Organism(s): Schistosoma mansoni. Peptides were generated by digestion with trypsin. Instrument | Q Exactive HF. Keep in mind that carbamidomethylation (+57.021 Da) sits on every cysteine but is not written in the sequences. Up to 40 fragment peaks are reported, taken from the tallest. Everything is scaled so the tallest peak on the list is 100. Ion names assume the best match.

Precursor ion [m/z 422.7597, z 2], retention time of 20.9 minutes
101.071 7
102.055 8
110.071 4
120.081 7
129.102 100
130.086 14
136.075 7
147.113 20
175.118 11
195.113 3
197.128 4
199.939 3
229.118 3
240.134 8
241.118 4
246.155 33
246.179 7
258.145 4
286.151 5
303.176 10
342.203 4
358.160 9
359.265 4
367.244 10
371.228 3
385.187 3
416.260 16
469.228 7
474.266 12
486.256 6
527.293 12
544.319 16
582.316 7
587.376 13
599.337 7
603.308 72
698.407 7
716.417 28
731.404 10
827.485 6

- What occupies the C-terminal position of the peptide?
  That is lysine (K).

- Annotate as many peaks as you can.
  147.113: y1 | 246.179: y2 | 359.265: y3 | 587.376: y5 | 716.417: y6 | 258.145: b2 | 486.256: b4 | 599.337: b5 | 698.407: b6 | 129.102: y1-H2O | 130.086: y1-NH3 | 240.134: b2-H2O | 241.118: b2-NH3 | 469.228: b4-NH3 | 582.316: b5-NH3 | 342.203: VEI internal | 358.160: EVE internal | 102.055: imm(E)

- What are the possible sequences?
  KEVEIVK
Certainty: very high, 99%
Competing matches: nothing close

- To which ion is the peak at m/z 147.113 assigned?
  m/z 147.113 is assigned as y1, that is, the last residue (K), charge 1+.

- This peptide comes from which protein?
  Major vault protein (A0A5K4F4G0), residues 156 to 162 (not unique: other genes encoding it, 1).

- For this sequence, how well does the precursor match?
  Error -2.0 ppm vs. calculated m/z 422.7606.

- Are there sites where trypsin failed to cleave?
  The sequence shows 1: after K1.